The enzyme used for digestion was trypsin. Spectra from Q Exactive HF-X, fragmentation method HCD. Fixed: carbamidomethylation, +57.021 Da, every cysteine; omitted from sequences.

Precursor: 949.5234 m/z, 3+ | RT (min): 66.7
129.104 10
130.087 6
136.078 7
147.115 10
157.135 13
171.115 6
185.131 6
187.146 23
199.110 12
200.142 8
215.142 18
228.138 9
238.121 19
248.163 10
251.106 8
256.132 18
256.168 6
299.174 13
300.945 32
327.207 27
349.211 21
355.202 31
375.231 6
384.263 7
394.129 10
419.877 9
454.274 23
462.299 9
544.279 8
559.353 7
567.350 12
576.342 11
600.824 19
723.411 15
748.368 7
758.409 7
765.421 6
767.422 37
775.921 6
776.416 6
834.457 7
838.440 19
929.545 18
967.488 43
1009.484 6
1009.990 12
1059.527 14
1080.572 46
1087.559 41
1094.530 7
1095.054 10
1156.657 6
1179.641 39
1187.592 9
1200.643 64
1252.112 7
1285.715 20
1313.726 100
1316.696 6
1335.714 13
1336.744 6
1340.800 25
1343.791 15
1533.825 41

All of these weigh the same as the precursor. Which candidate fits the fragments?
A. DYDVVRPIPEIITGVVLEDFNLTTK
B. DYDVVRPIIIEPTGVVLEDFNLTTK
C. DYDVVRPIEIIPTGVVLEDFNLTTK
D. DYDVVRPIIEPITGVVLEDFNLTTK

C

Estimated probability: 99%
Assigned peaks: y_1-H2O 129.104; y_1-NH3 130.087; imm Y 136.078; y_1 147.115; internal PT-CO 171.115; internal LT-CO 187.146; internal PT 199.110; internal NL-CO 200.142; internal LT 215.142; internal NL 228.138; internal PTG-H2O 238.121; y_2 248.163; a_2 251.106; internal PTG 256.132; internal GVV 256.168; y_3 349.211; internal PTGV 355.202; b_3 394.129; internal PTGVV 454.274; y_4 462.299; b_9 2+ 544.279; y_5 576.342; b_10 2+ 600.824; y_6 723.411; b_6 748.368; y_14-H2O 2+ 758.409; y_14 2+ 767.422; b_14-H2O 2+ 775.921; b_14-NH3 2+ 776.416; b_15 2+ 834.457; y_7 838.440; y_8 967.488; y_9 1080.572; b_9 1087.559; y_10 1179.641; b_10 1200.643; b_11 1313.726; y_12 1335.714; y_14 1533.825